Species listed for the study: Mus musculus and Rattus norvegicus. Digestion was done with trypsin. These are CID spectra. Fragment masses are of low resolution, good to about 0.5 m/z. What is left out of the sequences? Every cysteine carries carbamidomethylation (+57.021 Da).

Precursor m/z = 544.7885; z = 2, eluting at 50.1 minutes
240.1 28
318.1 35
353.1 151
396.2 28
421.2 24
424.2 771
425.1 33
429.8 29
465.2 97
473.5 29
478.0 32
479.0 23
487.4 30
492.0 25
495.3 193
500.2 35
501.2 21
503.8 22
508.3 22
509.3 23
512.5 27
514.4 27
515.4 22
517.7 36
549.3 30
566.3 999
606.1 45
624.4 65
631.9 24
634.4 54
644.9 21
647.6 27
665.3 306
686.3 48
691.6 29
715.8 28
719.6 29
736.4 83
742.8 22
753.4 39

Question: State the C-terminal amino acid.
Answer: Lysine, K.

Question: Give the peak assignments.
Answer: 318.1 is y3, 465.2 is y4, 566.3 is y5, 665.3 is y6, 736.4 is y7, 240.1 is b2, 353.1 is b3, 424.2 is b4, 624.4 is b6, 549.3 is y5-NH3, 753.4 is b7-H2O, 396.2 is a4, 495.3 is a5, 425.1 is b4 iso1

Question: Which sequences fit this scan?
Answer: (-17.03)-QQLAVTFGNK [0.99]

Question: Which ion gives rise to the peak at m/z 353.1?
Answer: Identity of m/z 353.1: b3 - the first 3 residues (QQL), charge 1+.

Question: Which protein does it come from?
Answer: BTB/POZ domain-containing protein 1 (Btbd1, P58544, Mus musculus), residues 261 to 270.